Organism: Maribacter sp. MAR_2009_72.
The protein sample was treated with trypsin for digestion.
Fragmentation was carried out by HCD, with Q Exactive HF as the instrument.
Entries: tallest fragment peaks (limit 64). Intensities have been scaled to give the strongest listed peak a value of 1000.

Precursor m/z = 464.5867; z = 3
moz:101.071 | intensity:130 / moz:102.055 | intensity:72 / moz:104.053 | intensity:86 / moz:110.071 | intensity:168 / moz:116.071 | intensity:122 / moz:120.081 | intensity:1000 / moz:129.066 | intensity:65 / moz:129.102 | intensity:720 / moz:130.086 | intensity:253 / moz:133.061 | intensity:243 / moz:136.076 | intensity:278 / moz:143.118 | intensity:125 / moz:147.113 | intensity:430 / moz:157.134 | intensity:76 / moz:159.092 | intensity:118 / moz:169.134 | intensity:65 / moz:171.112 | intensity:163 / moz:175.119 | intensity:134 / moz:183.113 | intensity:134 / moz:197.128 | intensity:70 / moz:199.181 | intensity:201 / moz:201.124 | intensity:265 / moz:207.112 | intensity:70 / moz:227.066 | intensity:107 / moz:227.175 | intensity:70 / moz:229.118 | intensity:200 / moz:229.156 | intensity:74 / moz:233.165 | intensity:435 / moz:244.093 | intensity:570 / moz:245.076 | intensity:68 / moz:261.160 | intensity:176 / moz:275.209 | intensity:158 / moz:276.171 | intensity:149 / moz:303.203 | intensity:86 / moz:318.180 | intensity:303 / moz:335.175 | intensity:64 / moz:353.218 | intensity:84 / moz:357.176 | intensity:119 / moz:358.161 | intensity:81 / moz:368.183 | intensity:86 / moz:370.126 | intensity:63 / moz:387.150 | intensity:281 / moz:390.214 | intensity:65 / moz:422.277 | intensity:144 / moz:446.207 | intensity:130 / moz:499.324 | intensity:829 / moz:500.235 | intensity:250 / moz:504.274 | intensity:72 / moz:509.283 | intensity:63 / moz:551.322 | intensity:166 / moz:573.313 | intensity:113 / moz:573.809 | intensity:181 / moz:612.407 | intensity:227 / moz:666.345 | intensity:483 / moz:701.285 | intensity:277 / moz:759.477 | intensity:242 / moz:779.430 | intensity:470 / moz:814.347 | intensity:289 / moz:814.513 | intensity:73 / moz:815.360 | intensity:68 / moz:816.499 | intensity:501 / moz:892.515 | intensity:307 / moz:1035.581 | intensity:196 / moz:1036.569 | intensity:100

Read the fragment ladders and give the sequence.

The precursor's neutral mass is 1390.738 Da, given m/z 464.5867 and charge 3+.

Start at 19.018 (water plus a proton) and follow the y series from the C-terminus:
y1 147.113: +128.095 = K
y2 275.209: +128.096 = K
y3 422.277: +147.068 = F
y4 551.322: +129.045 = E
y5 666.345: +115.023 = D
y6 779.430: +113.085 = L/I
y7 892.515: +113.085 = L/I
y8 1035.581: +143.066 = E(+14.02)
The last y ion falls 356.16 short of MH+, which corresponds to a gap of unknown composition

b ladder from the N-terminus, baseline proton = 1.007:
b2 229.118: +228.111 = perhaps D + L/I, or E + V, or M + P (order unknown)
b3 357.176: +128.058 = Q
b4 500.235: +143.059 = E(+14.02)

Putting the steps together: <228.111>QE(me)LLDEFKK. This is not a full sequence. Mass does not tell L from I, so L stands for either.

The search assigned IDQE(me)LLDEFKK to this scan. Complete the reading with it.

Gap 228.111 -> ID (228.111)
Whole peptide: calculated 1390.734 Da, measured 1390.738.

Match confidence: 90%
Peak annotations: 147.113 (y1) | 275.209 (y2) | 422.277 (y3) | 551.322 (y4) | 666.345 (y5) | 779.430 (y6) | 390.214 (y6++) | 892.515 (y7) | 1035.581 (y8) | 229.118 (b2) | 357.176 (b3) | 500.235 (b4) | 129.102 (y1-H2O) | 130.086 (y1-NH3) | 509.283 (y8-H2O++) | 573.313 (y9-H2O++) | 573.809 (y9-NH3++) | 201.124 (a2) | 358.161 (int. LDE) | 387.150 (int. DQE(me)) | 101.071 (immonium Q) | 102.055 (immonium E) | 120.081 (immonium F)